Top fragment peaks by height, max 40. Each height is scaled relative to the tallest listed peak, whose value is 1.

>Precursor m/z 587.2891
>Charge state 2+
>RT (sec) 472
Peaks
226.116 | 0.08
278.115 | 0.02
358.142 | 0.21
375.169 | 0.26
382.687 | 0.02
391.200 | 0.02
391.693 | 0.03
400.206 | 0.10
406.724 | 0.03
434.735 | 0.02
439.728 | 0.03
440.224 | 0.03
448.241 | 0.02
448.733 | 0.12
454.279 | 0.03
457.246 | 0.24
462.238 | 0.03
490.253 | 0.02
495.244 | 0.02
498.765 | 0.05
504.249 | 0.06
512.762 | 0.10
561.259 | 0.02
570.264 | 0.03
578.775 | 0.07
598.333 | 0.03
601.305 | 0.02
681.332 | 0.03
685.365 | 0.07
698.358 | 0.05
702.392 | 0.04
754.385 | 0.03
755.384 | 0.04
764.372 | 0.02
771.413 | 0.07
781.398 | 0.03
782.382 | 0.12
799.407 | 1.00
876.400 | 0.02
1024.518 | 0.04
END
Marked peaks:
278.115	y2
358.142	y3-NH3
375.169	y3
391.200	b8-H2O++
391.693	b8-NH3++
400.206	b8++
439.728	b9-H2O++
440.224	b9-NH3++
448.733	b9++
454.279	b4
504.249	b10-NH3++
512.762	b10++
578.775	precursor-NH3++
598.333	b6
685.365	b7
771.413	a8
781.398	b8-H2O
782.382	b8-NH3
799.407	b8
876.400	y8
1024.518	b10
Proposed peptide: TPVRSGSNPQM (confidence 99%)
Theoretical neutral mass: 1172.5608 Da | Error: +2.4 ppm | Matched intensity: 76% | Backbone bonds with an ion: 7 of 10 | From protein: Islet amyloid polypeptide (Iapp, P12968) | Organism: Mus musculus | Precursor neutral mass: 1172.564 Da | Residues whose order the peaks leave open: T1-V3, S5-G6

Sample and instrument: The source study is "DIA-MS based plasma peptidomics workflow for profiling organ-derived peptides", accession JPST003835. Taxon: Mus musculus. The study builds a DIA-MS peptidomics workflow for mouse plasma, using organ-derived peptides to make empirical spectral libraries. Peptide extracts from plasma and eleven organs were acquired by DDA and DIA, used to build libraries, and then applied to plasma DIA data. Experimental condition: material: pancreas; extract: endogenous peptide extract. Prep note: protease digestion skipped. Acquisition instrument: timsTOF HT.